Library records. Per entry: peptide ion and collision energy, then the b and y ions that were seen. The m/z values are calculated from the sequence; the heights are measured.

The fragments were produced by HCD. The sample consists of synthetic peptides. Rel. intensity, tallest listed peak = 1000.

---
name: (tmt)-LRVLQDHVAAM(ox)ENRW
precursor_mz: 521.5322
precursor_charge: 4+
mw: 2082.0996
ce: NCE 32
peakList:
  205.097: 10  # y1+
  364.556: 210  # b7+++
  376.163: 30  # y5++
  397.578: 130  # b8+++
  411.682: 30  # y6++
  421.257: 160  # b9+++
  444.936: 80  # b10+++
  447.200: 20  # y7++
  475.241: 80  # y3+
  477.800: 440  # b6++
  493.948: 30  # b11+++
  536.962: 10  # b12+++
  546.330: 1000  # b7++
  595.864: 80  # b8++
  604.284: 90  # y4+
  631.383: 60  # b9++
  666.901: 30  # b10++
  751.319: 50  # y5+
  822.356: 80  # y6+
  893.393: 80  # y7+

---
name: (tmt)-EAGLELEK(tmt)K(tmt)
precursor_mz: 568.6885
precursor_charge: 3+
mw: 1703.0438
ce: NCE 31
peakList:
  359.213: 570  # b1+
  367.270: 720  # y2++
  376.276: 410  # y1+
  430.250: 200  # b2+
  431.792: 190  # y3++
  487.271: 170  # b3+
  488.334: 760  # y4++
  552.855: 260  # y5++
  600.355: 220  # b4+
  609.397: 170  # y6++
  637.908: 540  # y7++
  664.895: 300  # b8++
  673.426: 1000  # y8++
  729.398: 520  # b5+
  733.534: 120  # y2+
  842.482: 140  # b6+
  971.525: 260  # b7+

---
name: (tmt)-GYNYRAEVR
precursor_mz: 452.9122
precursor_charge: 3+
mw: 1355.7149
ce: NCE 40
peakList:
  175.119: 820  # y1+
  274.187: 1000  # y2+
  287.192: 360  # b1+
  315.688: 20  # y5++
  397.219: 50  # y6++
  403.230: 130  # y3+
  442.235: 250  # b5++
  450.255: 460  # b2+
  454.241: 40  # y7++
  474.267: 490  # y4+
  477.753: 60  # b6++
  535.773: 40  # y8++
  542.275: 290  # b7++
  564.298: 600  # b3+
  591.809: 60  # b8++
  727.361: 180  # b4+

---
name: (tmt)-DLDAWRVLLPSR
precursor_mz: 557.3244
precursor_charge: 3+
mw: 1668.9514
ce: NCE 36
peakList:
  175.119: 330  # y1+
  180.106: 10  # y3++
  262.151: 10  # y2+
  345.197: 140  # b1+
  359.204: 210  # y3+
  420.774: 20  # y7++
  458.281: 60  # b2+
  472.288: 150  # y4+
  493.766: 150  # b6++
  513.814: 20  # y8++
  543.301: 70  # b7++
  549.333: 1000  # y9++
  573.308: 790  # b3+
  585.372: 260  # y5+
  599.843: 250  # b8++
  606.846: 20  # y10++
  644.345: 330  # b4+
  656.385: 310  # b9++
  663.388: 190  # y11++
  684.440: 260  # y6+
  704.911: 30  # b10++
  748.427: 150  # b11++
  830.425: 60  # b5+

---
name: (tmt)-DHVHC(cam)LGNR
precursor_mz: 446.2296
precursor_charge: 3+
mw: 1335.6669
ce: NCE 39
peakList:
  175.119: 310  # y1+
  241.632: 70  # b2++
  345.197: 650  # b1+
  346.183: 230  # y3+
  359.695: 130  # b4++
  378.682: 200  # y6++
  439.711: 80  # b5++
  459.267: 370  # y4+
  482.256: 1000  # b2+
  581.324: 390  # b3+
  619.298: 630  # y5+
  756.357: 240  # y6+

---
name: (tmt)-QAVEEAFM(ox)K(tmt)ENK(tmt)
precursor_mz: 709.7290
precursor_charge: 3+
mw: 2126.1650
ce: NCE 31
peakList:
  120.081: 70  # immonium F
  358.229: 1000  # b1+
  376.276: 350  # y1+
  429.266: 600  # b2+
  488.813: 340  # y4++
  490.319: 500  # y2+
  528.334: 530  # b3+
  562.331: 180  # y5++
  619.361: 330  # y3+
  635.865: 180  # y6++
  657.377: 480  # b4+
  671.384: 380  # y7++
  735.905: 210  # y8++
  754.913: 150  # b9++
  786.419: 530  # b5+
  800.426: 310  # y9++
  819.434: 240  # b10++
  849.960: 280  # y10++
  857.457: 430  # b6+
  876.456: 180  # b11++
  885.479: 740  # y11++
  1004.525: 190  # b7+
  1123.655: 40  # y5+
  1151.560: 40  # b8+
  1751.904: 50  # b11+

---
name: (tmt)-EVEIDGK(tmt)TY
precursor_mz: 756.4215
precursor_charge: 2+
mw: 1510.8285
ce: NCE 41
peakList:
  359.213: 980  # b1+
  458.281: 410  # b2+
  587.324: 1000  # b3+
  615.361: 90  # b7++
  640.387: 70  # y3+
  697.408: 850  # y4+
  700.408: 220  # b4+
  812.435: 300  # y5+
  815.435: 860  # b5+
  925.519: 220  # y6+
  1054.562: 190  # y7+
  1153.630: 160  # y8+

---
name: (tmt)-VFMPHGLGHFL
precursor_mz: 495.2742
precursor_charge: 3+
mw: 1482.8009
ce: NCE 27
peakList:
  132.102: 40  # y1+
  279.170: 510  # y2+
  329.239: 80  # b1+
  390.711: 40  # y7++
  416.229: 40  # y3+
  421.233: 210  # b5++
  439.238: 110  # y8++
  449.744: 250  # b6++
  473.251: 60  # y4+
  476.307: 340  # b2+
  506.286: 120  # b7++
  534.797: 410  # b8++
  586.335: 50  # y5+
  603.326: 1000  # b9++
  607.348: 710  # b3+
  643.356: 320  # y6+
  676.860: 30  # b10++
  704.400: 50  # b4+
  780.415: 110  # y7+
  877.468: 30  # y8+
  1011.565: 30  # b7+
  1068.586: 50  # b8+